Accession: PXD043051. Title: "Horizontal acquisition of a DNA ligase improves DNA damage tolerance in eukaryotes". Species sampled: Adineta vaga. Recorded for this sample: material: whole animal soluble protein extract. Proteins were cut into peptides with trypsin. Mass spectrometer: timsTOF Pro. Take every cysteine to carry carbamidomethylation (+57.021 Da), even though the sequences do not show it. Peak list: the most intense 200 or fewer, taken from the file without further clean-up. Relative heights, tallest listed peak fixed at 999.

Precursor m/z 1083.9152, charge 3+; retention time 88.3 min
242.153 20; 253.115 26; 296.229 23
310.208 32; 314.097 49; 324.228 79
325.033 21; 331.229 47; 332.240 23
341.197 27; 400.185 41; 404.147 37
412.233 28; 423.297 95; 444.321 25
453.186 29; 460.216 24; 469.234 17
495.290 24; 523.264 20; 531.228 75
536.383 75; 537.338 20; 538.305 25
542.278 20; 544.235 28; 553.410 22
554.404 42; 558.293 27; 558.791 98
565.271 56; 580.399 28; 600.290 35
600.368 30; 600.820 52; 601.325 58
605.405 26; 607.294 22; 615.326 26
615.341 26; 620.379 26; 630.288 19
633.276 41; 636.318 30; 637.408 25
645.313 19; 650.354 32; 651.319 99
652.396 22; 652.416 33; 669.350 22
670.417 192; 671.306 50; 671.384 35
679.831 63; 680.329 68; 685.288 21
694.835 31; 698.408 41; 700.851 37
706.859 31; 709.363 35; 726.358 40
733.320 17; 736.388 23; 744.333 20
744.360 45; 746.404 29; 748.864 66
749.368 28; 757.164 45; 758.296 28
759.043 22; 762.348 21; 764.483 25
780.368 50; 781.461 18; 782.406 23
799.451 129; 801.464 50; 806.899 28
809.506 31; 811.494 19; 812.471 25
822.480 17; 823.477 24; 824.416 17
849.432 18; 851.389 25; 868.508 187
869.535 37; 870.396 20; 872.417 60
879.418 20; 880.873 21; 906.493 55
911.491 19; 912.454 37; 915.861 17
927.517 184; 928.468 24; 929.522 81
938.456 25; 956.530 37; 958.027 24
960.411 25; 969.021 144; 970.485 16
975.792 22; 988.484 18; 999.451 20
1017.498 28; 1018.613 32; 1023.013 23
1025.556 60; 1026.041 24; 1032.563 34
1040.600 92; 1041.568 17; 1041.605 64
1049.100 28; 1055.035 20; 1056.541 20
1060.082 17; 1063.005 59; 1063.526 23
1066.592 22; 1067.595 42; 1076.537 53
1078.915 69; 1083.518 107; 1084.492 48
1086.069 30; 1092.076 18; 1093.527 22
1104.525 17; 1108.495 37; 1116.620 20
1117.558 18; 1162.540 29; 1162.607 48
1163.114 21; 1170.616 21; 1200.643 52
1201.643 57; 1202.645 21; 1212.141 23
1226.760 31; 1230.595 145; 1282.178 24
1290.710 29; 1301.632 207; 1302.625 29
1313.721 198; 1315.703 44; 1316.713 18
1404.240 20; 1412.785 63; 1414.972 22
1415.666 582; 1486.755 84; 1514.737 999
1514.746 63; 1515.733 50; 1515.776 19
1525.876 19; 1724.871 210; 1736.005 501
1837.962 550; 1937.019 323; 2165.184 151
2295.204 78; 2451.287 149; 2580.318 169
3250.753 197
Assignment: HNAELSQHVVDAGGVPLLVLCLQEPEIALK (prob. 0.99)
Molecular formula: C144H237N39O44S; Calculated mass: 3248.7227 Da; Precursor mass error: +0.3 ppm; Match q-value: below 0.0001; Measured neutral mass: 3248.724 Da; Order taken from the database: H1-L5, S6-Q7, H8-V10, P16-L17, P25-E26, A28-K30
Fragment matches: [(242.15, "LQ internal"), (324.23, "PLL internal"), (331.23, "y3"), (423.30, "VPLL internal"), (444.32, "y4"), (469.23, "EPEI internal"), (531.23, "CLQE internal"), (536.38, "PLLVL internal"), (558.29, "b10^2+"), (565.27, "b5"), (600.82, "y10^2+"), (601.33, "y10^2+ iso1"), (607.29, "b11-17^2+"), (651.32, "b12^2+"), (652.42, "y6-18"), (670.42, "y6"), (671.31, "b13-17^2+"), (679.83, "b13^2+"), (680.33, "b13^2+ iso1"), (748.86, "b15-18^2+"), (749.37, "b15-18^2+ iso1"), (762.35, "b7-18"), (780.37, "b7"), (781.46, "y7-18"), (799.45, "y7"), (868.51, "y15^2+"), (927.52, "y8"), (969.02, "b19^2+"), (999.45, "b9-17"), (1025.56, "b20^2+"), (1040.60, "y9"), (1041.61, "y9 iso1"), (1200.64, "y10"), (1201.64, "y10 iso1"), (1202.65, "y10 iso2"), (1230.60, "b11"), (1282.18, "b24-17^2+"), (1290.71, "y24-18^2+"), (1301.63, "b12"), (1302.63, "b12 iso1"), (1313.72, "y11"), (1412.79, "y12"), (1415.67, "b14"), (1486.76, "b28-18^2+"), (1514.74, "b15"), (1515.73, "b15 iso1"), (1525.88, "y13"), (1724.87, "b17"), (1736.01, "y15"), (1837.96, "b18"), (1937.02, "b19"), (2451.29, "b23"), (2580.32, "b24")]